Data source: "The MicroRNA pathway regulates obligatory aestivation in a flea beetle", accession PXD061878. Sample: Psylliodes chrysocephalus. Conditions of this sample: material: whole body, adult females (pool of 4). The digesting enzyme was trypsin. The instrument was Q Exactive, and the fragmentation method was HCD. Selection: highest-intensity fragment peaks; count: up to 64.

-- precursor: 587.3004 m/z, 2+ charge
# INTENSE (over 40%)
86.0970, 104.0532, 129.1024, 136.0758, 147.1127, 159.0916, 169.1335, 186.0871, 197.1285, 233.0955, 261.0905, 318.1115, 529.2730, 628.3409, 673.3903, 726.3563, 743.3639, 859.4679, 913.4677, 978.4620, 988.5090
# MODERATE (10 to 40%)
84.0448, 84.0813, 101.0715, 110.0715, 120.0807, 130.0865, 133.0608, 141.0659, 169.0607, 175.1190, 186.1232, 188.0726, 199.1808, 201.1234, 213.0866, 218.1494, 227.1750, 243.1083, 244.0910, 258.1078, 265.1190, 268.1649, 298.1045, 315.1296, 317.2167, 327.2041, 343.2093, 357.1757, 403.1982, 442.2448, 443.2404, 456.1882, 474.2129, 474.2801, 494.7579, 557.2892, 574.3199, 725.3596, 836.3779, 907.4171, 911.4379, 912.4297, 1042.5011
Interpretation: ANEWVQEVAK, probability 99%
Monoisotopic mass: 1172.5826 Da
Explained intensity: 33%
Bond coverage: 7 of 9
Protein's organism: Psylliodes chrysocephalus
Neutral mass: 1172.586 Da
Stretches of unproven order: A1-N2, Q6-E7
Marked peaks: 84.0448 imm. E-H2O | 84.0813 imm. K-NH3 | 101.0715 imm. Q | 129.1024 y(1)-H2O | 130.0865 y(1)-NH3 | 147.1127 y(1) | 159.0916 imm. W | 169.0607 b(2)-NH3 | 186.0871 b(2) | 201.1234 y(2)-NH3 | 218.1494 y(2) | 298.1045 b(3)-NH3 | 315.1296 b(3) | 317.2167 y(3) | 357.1757 int(VQE) | 494.7579 y(8)^2 | 557.2892 y(5)-NH3 | 574.3199 y(5) | 673.3903 y(6) | 859.4679 y(7) | 988.5090 y(8)
Looks chimeric with: MEGLDVGEPAR, 2+, precursor 587.28. Ions: 175.1190 y(1) | 261.0905 b(2) | 318.1115 b(3) | 343.2093 y(3) | 529.2730 y(5) | 628.3409 y(6) | 743.3639 y(7) | 913.4677 y(9)